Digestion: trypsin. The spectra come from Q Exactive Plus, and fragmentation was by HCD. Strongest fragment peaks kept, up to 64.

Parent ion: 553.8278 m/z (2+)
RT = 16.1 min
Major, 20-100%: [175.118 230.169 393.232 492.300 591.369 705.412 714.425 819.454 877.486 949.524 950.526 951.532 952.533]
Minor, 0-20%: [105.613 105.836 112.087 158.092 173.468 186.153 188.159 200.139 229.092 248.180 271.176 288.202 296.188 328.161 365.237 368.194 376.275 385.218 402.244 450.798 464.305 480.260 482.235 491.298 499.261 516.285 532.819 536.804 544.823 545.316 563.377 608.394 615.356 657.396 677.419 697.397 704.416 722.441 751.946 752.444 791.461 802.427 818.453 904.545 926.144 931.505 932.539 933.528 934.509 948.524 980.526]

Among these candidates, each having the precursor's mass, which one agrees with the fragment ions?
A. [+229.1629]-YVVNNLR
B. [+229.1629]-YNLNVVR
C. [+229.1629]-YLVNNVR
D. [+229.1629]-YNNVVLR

A, namely [+229.1629]-YVVNNLR. b and y ions matched: 12 for A, 4 for B, 4 for C and 6 for D.

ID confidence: 0.99
Marked peaks: 175.118 = y1 | 288.202 = y2 | 402.244 = y3 | 516.285 = y4 | 615.356 = y5 | 714.425 = y6 | 393.232 = b1 | 492.300 = b2 | 591.369 = b3 | 705.412 = b4 | 819.454 = b5 | 932.539 = b6 | 158.092 = y1-NH3 | 271.176 = y2-NH3 | 385.218 = y3-NH3 | 499.261 = y4-NH3 | 697.397 = y6-NH3 | 802.427 = b5-NH3 | 365.237 = a1 | 464.305 = a2 | 563.377 = a3 | 677.419 = a4 | 791.461 = a5 | 904.545 = a6 | 544.823 = prec-H2O 2+ | 545.316 = prec-NH3 2+ | 229.092 = internal NN | 328.161 = internal VNN | 112.087 = imm R-NH3 | 230.169 = intact tag